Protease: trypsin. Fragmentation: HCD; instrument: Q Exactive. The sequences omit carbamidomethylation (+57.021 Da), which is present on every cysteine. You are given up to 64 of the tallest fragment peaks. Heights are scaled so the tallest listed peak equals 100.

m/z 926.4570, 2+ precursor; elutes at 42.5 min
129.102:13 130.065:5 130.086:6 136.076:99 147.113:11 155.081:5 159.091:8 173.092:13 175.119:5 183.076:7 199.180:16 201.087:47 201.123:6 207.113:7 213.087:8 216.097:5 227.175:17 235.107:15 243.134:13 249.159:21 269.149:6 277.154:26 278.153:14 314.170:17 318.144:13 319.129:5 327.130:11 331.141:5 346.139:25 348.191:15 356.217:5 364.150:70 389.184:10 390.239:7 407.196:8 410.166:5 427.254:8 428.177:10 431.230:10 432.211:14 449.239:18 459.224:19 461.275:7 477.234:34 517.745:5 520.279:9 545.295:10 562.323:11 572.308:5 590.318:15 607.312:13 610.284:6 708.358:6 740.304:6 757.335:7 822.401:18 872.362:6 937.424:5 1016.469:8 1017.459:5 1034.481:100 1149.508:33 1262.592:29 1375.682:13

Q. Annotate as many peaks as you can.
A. 147.113: y1, 278.153: y2, 407.196: y3, 520.279: y4, 607.312: y5, 708.358: y6, 822.401: y7, 937.424: y8, 1034.481: y9, 517.745: y9²⁺, 1149.508: y10, 1262.592: y11, 1375.682: y12, 201.087: b2, 364.150: b3, 477.234: b4, 590.318: b5, 129.102: y1-H2O, 130.086: y1-NH3, 389.184: y3-H2O, 1016.469: y9-H2O, 1017.459: y9-NH3, 183.076: b2-H2O, 346.139: b3-H2O, 459.224: b4-H2O, 572.308: b5-H2O, 173.092: a2, 449.239: a4, 562.323: a5, 199.180: int LL-CO, 201.123: int SL, 207.113: int AY-CO, 213.087: int DP, 216.097: int NT, 227.175: int LL, 235.107: int AY, 243.134: int LE, 249.159: int YL-CO, 277.154: int YL, 327.130: int PDN, 348.191: int AYL, 390.239: int YLL, 428.177: int PDNT, 461.275: int AYLL, 136.076: imm Y

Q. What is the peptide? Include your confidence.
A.
#1 EAYLLLDPDNTSLEMK (99%)

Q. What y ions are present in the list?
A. y1, y2, y3, y4, y5, y6, y7, y8, y9, y10, y11 and y12.

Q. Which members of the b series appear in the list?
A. b2, b3, b4 and b5.

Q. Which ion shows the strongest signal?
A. At m/z 1034.481: y9, corresponding to the last 9 residues (PDNTSLEMK), charge 1+.

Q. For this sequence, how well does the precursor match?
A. Theoretical m/z 926.4559; mass error +1.2 ppm.